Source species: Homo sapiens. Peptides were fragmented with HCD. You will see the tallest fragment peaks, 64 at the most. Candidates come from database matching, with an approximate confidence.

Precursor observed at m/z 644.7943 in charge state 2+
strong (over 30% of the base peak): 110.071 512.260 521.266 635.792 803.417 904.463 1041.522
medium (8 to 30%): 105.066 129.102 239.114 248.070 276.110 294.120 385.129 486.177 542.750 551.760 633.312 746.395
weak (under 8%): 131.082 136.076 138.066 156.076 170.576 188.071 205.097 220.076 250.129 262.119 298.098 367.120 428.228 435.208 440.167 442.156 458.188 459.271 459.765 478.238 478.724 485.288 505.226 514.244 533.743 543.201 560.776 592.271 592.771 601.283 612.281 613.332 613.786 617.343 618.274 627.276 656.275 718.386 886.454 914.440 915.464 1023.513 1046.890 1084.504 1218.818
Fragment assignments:
m/z 205.097: y1+ +W
m/z 262.119: y2+ +G
m/z 633.312: y6+
m/z 746.395: y7+ +L
m/z 803.417: y8+ +G
m/z 904.463: y9+ +T
m/z 1041.522: y10+ +H
m/z 521.266: y10++
m/z 601.283: y11++ +C(cam)
m/z 248.070: b2+ +SC(cam)
m/z 385.129: b3+ +H
m/z 486.177: b4+ +T
m/z 543.201: b5+ +G
m/z 656.275: b6+ +L
m/z 435.208: b8++ +GR
m/z 478.724: b9++ +S
m/z 514.244: b10++ +A
m/z 1084.504: b11+ +G
m/z 542.750: b11++
m/z 886.454: y9-H2O+
m/z 1023.513: y10-H2O+
m/z 512.260: y10-H2O++
m/z 592.271: y11-H2O++
m/z 592.771: y11-NH3++
m/z 367.120: b3-H2O+
m/z 533.743: b11-H2O++
m/z 220.076: a2+
m/z 635.792: precursor-H2O++
m/z 239.114: internal HT
m/z 298.098: internal C(cam)H
m/z 110.071: Imm-H
Top hit: SC(cam)HTGLGRSAGW
Estimated confidence: confident
Close rivals: nothing close
Modified residues: carbamidomethylation on C2; Molecular formula: C53H81N19O17S; Precursor mass error: -3.0 ppm; Protein: Serotransferrin (TF, P02787); Residues the ladder does not order: G7-R8